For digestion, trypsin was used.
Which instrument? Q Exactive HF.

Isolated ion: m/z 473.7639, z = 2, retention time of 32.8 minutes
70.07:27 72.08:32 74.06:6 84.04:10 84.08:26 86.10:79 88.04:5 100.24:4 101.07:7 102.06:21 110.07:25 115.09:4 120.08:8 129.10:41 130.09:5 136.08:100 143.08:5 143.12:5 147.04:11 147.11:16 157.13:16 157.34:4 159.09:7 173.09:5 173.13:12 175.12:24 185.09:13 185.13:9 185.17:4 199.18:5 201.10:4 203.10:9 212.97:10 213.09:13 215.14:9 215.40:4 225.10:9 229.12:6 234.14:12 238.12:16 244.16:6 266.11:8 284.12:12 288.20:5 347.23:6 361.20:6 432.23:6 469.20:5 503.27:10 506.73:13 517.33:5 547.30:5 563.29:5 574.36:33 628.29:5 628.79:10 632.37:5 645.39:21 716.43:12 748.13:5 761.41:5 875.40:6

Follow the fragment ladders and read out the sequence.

Precursor at m/z 473.7639 and 2+, hence neutral mass 945.513 Da.

The y series goes from the C-terminus, and its starting value is water plus a proton (19.018):
y1 147.11: +128.09 = K
y2 234.14: +87.03 = S
y3 347.23: +113.09 = L/I
y5 517.33: +170.10 = a gap that could be A + V, or G + L/I
y6 574.36: +57.03 = G
y7 645.39: +71.03 = A
y8 716.43: +71.04 = A
From the last y ion up to MH+: 230.09 = a gap that could be E + T, or M + V

Combined: <gap 230.09>AAG<gap 170.10>LSK. These steps give only the mass of each gap. Leu and Ile weigh the same, so both are written L.

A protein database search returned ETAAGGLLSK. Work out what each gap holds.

230.09 = ET (calculated 230.090)
170.10 = GL (calculated 170.106)
Its calculated mass is 945.513 Da, and the precursor gives 945.513.

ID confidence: 0.99
Ion assignments:
86.10  imm. L/I
129.10  y1-H2O
574.36  y6
84.08  imm. K-NH3
645.39  y7
102.06  a1
147.11  y1
213.09  b2-H2O
716.43  y8
234.14  y2
284.12  b3-H2O
84.04  imm. E-H2O
203.10  a2
74.06  imm. T
347.23  y3
517.33  y5
469.20  b6-H2O
130.09  y1-NH3